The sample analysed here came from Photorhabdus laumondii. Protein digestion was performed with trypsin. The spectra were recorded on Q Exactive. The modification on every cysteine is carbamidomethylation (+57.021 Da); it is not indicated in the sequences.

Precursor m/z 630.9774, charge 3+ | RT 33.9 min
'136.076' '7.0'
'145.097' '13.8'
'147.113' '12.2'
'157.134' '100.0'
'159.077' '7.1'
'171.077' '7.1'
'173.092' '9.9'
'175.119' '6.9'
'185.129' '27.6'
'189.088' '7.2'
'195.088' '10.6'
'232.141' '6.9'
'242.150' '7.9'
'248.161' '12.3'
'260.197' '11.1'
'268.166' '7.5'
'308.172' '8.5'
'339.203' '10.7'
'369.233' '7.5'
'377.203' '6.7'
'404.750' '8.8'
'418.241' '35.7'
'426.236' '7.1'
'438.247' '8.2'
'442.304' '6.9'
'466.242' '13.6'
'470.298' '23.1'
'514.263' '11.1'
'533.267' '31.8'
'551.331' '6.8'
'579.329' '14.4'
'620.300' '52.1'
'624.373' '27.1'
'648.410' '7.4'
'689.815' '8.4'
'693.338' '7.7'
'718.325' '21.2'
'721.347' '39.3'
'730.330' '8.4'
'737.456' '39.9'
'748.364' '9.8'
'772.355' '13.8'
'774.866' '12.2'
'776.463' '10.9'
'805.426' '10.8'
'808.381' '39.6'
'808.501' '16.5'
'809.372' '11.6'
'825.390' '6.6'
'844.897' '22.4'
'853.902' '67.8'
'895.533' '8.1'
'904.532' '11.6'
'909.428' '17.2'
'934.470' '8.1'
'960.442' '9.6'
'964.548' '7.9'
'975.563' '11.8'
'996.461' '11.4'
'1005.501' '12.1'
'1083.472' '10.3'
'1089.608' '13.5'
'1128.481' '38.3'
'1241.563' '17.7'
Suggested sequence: ALGTIGHIGCYSFHETK
ID confidence: 99%
PTMs: only the fixed ones | Molecular formula: C84H127N23O25S | Precursor error: +0.5 ppm | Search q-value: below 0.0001 | Organism: Photorhabdus laumondii | Precursor neutral mass: 1889.910 Da | Order not shown by the fragments: A1-L2, G9-Y11, S12-F13
What each peak is:
'136.076' '7.0' (imm. Y)
'145.097' '13.8' (?)
'147.113' '12.2' (y1)
'157.134' '100.0' (a2)
'159.077' '7.1' (?)
'171.077' '7.1' (?)
'173.092' '9.9' (?)
'175.119' '6.9' (?)
'185.129' '27.6' (b2)
'189.088' '7.2' (?)
'195.088' '10.6' (?)
'232.141' '6.9' (?)
'242.150' '7.9' (b3)
'248.161' '12.3' (y2)
'260.197' '11.1' (?)
'268.166' '7.5' (?)
'308.172' '8.5' (int(IGH))
'339.203' '10.7' (?)
'369.233' '7.5' (?)
'377.203' '6.7' (y3)
'404.750' '8.8' (?)
'418.241' '35.7' (?)
'426.236' '7.1' (?)
'438.247' '8.2' (?)
'442.304' '6.9' (?)
'466.242' '13.6' (?)
'470.298' '23.1' (?)
'514.263' '11.1' (y4)
'533.267' '31.8' (?)
'551.331' '6.8' (?)
'579.329' '14.4' (?)
'620.300' '52.1' (?)
'624.373' '27.1' (?)
'648.410' '7.4' (?)
'689.815' '8.4' (y11 2+)
'693.338' '7.7' (?)
'718.325' '21.2' (y12 2+)
'721.347' '39.3' (?)
'730.330' '8.4' (?)
'737.456' '39.9' (?)
'748.364' '9.8' (y6)
'772.355' '13.8' (?)
'774.866' '12.2' (y13 2+)
'776.463' '10.9' (?)
'805.426' '10.8' (?)
'808.381' '39.6' (?)
'808.501' '16.5' (?)
'809.372' '11.6' (?)
'825.390' '6.6' (y14 2+)
'844.897' '22.4' (y15-H2O 2+)
'853.902' '67.8' (y15 2+)
'895.533' '8.1' (?)
'904.532' '11.6' (?)
'909.428' '17.2' (?)
'934.470' '8.1' (?)
'960.442' '9.6' (?)
'964.548' '7.9' (?)
'975.563' '11.8' (?)
'996.461' '11.4' (?)
'1005.501' '12.1' (?)
'1083.472' '10.3' (?)
'1089.608' '13.5' (?)
'1128.481' '38.3' (y9)
'1241.563' '17.7' (y10)
Probable second peptide in the scan: TANAQQLQFIK [z=2] - b2 173.092, y2 260.197, y5 648.410, y6 776.463, y7 904.532, y8 975.563, y9 1089.608